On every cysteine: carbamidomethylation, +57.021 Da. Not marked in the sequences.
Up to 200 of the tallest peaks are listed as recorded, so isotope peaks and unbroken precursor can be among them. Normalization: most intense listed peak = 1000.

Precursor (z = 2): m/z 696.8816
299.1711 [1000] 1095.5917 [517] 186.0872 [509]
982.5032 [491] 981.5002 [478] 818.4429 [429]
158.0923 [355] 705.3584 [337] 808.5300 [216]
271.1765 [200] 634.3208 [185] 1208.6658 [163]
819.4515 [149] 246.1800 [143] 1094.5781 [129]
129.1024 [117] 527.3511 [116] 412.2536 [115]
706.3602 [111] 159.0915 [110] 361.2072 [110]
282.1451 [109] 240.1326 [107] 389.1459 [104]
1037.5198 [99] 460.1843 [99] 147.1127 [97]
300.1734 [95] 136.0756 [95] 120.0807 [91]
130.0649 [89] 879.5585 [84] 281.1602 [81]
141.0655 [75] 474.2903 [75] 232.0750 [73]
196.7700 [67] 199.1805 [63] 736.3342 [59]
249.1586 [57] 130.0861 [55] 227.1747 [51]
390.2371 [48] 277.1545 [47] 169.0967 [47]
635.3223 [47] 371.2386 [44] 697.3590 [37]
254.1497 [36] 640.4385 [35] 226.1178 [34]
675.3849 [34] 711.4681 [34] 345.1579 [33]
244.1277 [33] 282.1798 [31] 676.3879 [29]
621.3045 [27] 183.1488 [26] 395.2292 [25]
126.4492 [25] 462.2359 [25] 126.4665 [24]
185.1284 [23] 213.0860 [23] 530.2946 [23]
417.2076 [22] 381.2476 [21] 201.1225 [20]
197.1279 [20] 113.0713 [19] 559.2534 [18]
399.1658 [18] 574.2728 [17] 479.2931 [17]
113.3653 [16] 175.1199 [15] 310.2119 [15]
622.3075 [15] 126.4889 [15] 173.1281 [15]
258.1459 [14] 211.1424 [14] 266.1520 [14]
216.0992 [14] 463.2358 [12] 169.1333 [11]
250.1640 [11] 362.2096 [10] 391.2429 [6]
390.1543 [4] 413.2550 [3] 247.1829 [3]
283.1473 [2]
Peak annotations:
- y1-H2O, 129.10
- y1-NH3, 130.09
- Imm-Y, 136.08
- y1, 147.11
- a2, 158.09
- int AL, 185.13
- b2, 186.09
- int LL-CO, 199.18
- int LL, 227.17
- int AC, 232.08
- y2, 246.18
- y2+i, 247.18
- int LY-CO, 249.16
- int LY-CO+i, 250.16
- a3, 271.18
- int LY, 277.15
- b3-H2O, 281.16
- b3-NH3, 282.15
- b3-NH3+i, 283.15
- b3, 299.17
- b3+i, 300.17
- int LAC, 345.16
- y3, 361.21
- y3+i, 362.21
- int CID, 389.15
- int LLY, 390.24
- int LLY+i, 391.24
- b4-NH3, 395.23
- b4, 412.25
- b4+i, 413.26
- int ACID, 460.18
- y4, 474.29
- y5, 634.32
- y5+i, 635.32
- y6, 705.36
- y6+i, 706.36
- y7, 818.44
- y7+i, 819.45
- y8, 981.50
- y8+i, 982.50
- y9, 1094.58
Putative peptide: NALLYLACIDVK
Confidence in the match: 99%
Elemental formula: C63H105N15O18S | Monoisotopic mass: 1391.7483 Da | Backbone bonds with an ion: 10 of 11 | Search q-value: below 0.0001 | Source protein: PCI domain-containing protein (SMACR_03510, A0A8S8ZHX5) | Residues: 179-190 | Measured neutral mass: 1391.749 Da | Residues the ladder does not order: N1-A2

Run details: Sample source (organism): Sordaria macrospora. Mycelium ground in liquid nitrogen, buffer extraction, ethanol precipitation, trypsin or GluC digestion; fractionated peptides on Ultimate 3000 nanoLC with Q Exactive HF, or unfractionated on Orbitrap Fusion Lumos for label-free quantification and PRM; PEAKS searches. Experimental condition: strain: R19027 (wild type); genotype: wild type; genome: PRJNA391581; material: mycelium; time: 7 days; medium: BMM liquid medium; method: trypsin digestion, pH 8. The peptides come from proteins digested with trypsin.